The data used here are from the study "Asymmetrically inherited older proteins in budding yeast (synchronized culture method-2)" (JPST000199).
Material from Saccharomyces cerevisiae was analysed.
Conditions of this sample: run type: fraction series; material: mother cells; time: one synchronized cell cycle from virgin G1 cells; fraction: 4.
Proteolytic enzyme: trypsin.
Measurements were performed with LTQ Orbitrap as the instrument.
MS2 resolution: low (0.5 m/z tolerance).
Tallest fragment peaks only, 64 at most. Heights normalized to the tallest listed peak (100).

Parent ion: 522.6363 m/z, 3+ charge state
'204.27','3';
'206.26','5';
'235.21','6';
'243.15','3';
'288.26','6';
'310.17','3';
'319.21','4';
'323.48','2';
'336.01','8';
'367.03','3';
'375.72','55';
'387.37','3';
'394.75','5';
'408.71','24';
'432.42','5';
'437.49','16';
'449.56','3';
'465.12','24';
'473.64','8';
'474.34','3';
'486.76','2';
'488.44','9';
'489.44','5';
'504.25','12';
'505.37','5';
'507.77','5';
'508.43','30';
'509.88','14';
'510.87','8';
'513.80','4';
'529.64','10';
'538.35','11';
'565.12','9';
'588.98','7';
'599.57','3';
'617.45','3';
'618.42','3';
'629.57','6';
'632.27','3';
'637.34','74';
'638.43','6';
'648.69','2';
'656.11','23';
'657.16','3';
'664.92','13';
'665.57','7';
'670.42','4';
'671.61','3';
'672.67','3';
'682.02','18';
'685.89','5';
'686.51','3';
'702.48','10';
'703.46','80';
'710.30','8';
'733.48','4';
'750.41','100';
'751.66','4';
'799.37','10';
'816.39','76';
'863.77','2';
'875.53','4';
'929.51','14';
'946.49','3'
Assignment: MSGLFTIISKDLLK
Probability correct: 0.90
Modified residues: none; Elemental formula: C72H124N16O20S; Calculated mass: 1564.8899 Da; Intensity explained: 57%; Cleavages seen: 5 of 13; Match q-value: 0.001; Protein match: Putative uncharacterized protein YOL046C (YOL046C, Q08216); Observed mass: 1564.887 Da; Stretches of unproven order: M1-T6, S9-K10, D11-L13
Explained peaks: 488.44: y4 | 703.46: y6 +SK | 816.39: y7 +I | 408.71: y7++ | 929.51: y8 +I | 465.12: y8++ | 637.34: b6 | 750.41: b7 +I | 375.72: b7++ | 710.30: b13++ | 638.43: b6 iso1